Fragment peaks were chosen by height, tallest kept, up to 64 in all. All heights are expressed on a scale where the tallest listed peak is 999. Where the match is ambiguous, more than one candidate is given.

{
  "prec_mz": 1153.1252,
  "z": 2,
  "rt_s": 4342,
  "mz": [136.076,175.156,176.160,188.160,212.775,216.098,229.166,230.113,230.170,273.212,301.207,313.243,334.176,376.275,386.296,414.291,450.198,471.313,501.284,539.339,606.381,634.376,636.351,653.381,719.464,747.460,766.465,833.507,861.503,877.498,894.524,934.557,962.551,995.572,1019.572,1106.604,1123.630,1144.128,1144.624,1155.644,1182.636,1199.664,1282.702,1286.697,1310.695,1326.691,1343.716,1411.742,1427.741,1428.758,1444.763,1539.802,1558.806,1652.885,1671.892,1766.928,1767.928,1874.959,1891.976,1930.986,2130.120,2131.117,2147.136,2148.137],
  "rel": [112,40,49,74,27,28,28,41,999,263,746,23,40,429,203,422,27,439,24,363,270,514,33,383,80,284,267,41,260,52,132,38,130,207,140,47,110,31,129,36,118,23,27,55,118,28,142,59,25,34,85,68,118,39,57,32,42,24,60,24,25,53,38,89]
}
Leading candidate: (tmt)-AIGYLNTGYQTQLNYK(tmt)
Match probability: 99%
Modified residues: a TMT 6/10/11-plex tag on the N-terminus and a TMT 6/10/11-plex tag on K16
Chemical formula: C100[13C]8H167N23[15N]2O30
Mass error: -7.0 ppm
Backbone bonds with an ion: 15 of 15
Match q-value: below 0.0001
From protein: Alpha-2-macroglobulin (A2M, F6RI47)
Location: 1007-1022
Labelled peaks: immonium Y = 136.076, int(NT) = 216.098, int(QT) = 230.113, intact tag = 230.170, a1 = 273.212, b1 = 301.207, int(IGY) = 334.176, y1 = 376.275, a2 = 386.296, b2 = 414.291, int(TGYQ) = 450.198, b3 = 471.313, y2 = 539.339, a4 = 606.381, b4 = 634.376, y3-NH3 = 636.351, y3 = 653.381, a5 = 719.464, b5 = 747.460, y4 = 766.465, a6 = 833.507, b6 = 861.503, y5-NH3 = 877.498, y5 = 894.524, a7 = 934.557, b7 = 962.551, y6 = 995.572, b8 = 1019.572, y7-NH3 = 1106.604, y7 = 1123.630, prec-H2O 2+ = 1144.128, prec-NH3 2+ = 1144.624, b9 = 1182.636, a10 = 1282.702, y8 = 1286.697, b10 = 1310.695, y9-NH3 = 1326.691, y9 = 1343.716, b11 = 1411.742, y10-NH3 = 1427.741, y10 = 1444.763, b12 = 1539.802, y11 = 1558.806, b13 = 1652.885, y12 = 1671.892, b14 = 1766.928, b14 isotope = 1767.928, y14-NH3 = 1874.959, y14 = 1891.976

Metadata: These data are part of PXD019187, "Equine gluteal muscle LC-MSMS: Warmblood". The sample comes from Equus caballus. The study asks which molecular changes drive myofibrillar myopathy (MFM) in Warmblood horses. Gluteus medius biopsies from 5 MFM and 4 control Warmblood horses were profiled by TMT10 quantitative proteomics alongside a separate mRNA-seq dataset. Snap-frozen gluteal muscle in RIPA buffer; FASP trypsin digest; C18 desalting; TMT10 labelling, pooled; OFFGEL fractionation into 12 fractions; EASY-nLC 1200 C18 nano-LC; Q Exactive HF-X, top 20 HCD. Sample conditions: strain: Warmblood; material: gluteus medius muscle; mixed groups: myofibrillar myopathy and control horses in one TMT10 set; extract: RIPA buffer protein extract, tryptic peptides. Proteins were cut into peptides with trypsin.